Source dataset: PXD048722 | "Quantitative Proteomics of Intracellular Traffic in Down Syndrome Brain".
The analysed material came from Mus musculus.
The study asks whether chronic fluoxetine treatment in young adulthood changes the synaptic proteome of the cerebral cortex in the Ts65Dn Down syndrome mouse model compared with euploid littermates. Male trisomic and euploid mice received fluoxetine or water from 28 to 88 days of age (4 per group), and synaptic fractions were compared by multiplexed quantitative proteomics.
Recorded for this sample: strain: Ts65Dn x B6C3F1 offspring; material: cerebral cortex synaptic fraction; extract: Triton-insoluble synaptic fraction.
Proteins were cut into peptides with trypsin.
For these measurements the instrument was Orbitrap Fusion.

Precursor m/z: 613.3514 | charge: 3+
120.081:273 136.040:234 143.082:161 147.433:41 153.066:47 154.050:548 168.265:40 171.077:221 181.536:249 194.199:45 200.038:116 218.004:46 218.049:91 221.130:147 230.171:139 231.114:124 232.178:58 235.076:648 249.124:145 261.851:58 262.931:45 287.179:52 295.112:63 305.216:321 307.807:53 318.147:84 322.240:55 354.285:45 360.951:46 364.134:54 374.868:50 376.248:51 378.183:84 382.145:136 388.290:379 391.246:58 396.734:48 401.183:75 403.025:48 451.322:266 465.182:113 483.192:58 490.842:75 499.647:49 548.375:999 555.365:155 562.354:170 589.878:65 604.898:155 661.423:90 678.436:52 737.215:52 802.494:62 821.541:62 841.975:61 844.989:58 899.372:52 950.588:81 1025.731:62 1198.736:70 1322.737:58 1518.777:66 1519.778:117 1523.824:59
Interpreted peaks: 548.375 is y2, 235.076 is b2, 305.216 is intact tag, 120.081 is immonium F, 451.322 is y1, 171.077 is b2-CH4SO, 555.365 is y4^2+, 604.898 is y5^2+, 382.145 is b3, 465.182 is b4-H2O, 661.423 is VEK(+304.21) internal, 318.147 is b3-CH4SO, 490.842 is y3^2+, 802.494 is y8^2+, 483.192 is b4, 364.134 is b3-H2O, 678.436 is y6^2+
Rank 1: SM(+15.99)FTFVEK(+304.21)PK(+304.21), 0.99
PTMs: oxidation on M2, a TMTpro tag on K8 and a TMTpro tag on K10 | Share of listed intensity explained: 45% | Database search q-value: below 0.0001 | Taxon: Mus musculus | Stretches of unproven order: S1-M2